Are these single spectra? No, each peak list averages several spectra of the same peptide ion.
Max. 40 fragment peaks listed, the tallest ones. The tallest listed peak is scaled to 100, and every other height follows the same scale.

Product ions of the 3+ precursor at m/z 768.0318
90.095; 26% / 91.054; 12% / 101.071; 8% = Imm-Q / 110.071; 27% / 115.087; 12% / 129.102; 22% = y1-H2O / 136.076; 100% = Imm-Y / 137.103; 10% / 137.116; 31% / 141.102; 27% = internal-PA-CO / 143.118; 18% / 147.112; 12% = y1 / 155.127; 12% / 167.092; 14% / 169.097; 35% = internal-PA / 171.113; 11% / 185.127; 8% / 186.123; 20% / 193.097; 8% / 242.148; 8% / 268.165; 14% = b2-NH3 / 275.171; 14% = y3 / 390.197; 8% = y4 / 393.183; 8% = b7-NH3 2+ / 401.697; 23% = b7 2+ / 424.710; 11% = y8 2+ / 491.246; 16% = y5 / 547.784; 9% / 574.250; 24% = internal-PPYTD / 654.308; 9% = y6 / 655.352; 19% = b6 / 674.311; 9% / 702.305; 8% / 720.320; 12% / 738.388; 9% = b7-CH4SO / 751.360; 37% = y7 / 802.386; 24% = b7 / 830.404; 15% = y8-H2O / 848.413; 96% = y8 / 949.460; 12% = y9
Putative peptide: VK(+57.02)AQGNM(+15.99)PAYGYTPPYTDGAK
Probability correct: 0.80
Competing matches: (+57.02)-VKAQGNM(+15.99)PAYGYTPPYTDGAK (0.20)
Protein match: Periplasmic oligopeptide-binding protein OppA (oppA, P23843) | Residues: 332-352 | Organism: Escherichia coli

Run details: Sample source (organism): Escherichia coli. For these spectra the fragmentation method was HCD.